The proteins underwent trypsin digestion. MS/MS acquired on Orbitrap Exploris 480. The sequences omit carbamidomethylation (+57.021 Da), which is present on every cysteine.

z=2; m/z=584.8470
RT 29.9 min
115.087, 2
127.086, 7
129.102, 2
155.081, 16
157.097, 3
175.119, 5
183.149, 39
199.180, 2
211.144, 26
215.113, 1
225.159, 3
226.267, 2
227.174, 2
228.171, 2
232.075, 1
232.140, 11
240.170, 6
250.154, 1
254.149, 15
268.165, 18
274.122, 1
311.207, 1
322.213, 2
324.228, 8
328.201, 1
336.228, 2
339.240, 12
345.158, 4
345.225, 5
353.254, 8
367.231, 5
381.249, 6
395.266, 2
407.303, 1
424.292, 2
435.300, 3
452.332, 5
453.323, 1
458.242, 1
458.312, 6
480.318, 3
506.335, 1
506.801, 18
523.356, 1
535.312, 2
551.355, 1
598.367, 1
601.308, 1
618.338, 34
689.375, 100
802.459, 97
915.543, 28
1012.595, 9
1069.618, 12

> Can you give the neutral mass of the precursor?
The calculation (m/z − 1.00728) × 2 returns 1167.679 Da.

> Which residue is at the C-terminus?
Arginine (R)

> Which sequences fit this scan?
VGPLLACLLGR (99%)

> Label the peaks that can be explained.
| m/z | ion |
|---|---|
| 127.09 | int. GP-CO |
| 129.10 | a2 |
| 155.08 | int. GP |
| 157.10 | b2 |
| 175.12 | y1 |
| 183.15 | int. PL-CO |
| 199.18 | int. LL-CO |
| 211.14 | int. PL |
| 215.11 | y2-NH3 |
| 227.17 | int. LL |
| 232.08 | int. AC |
| 232.14 | y2 |
| 254.15 | b3 |
| 268.17 | int. GPL |
| 274.12 | int. CL |
| 324.23 | int. PLL |
| 328.20 | y3-NH3 |
| 339.24 | a4 |
| 345.16 | int. LAC |
| 345.23 | y3 |
| 367.23 | b4 |
| 381.25 | int. GPLL |
| 395.27 | int. PLLA |
| 458.24 | int. LLAC |
| 458.31 | y4 |
| 480.32 | b5 |
| 506.80 | y9++ |
| 523.36 | a6 |
| 535.31 | y10++ |
| 551.36 | b6 |
| 601.31 | y5-NH3 |
| 618.34 | y5 |
| 689.38 | y6 |
| 802.46 | y7 |
| 915.54 | y8 |
| 1012.60 | y9 |
| 1069.62 | y10 |

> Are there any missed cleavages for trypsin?
No, none.

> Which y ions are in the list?
y1, y2, y3, y4, y5, y6, y7, y8, y9 and y10.

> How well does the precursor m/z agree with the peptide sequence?
Computed m/z 584.8472, giving -0.3 ppm error.

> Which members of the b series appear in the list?
b2, b3, b4, b5 and b6.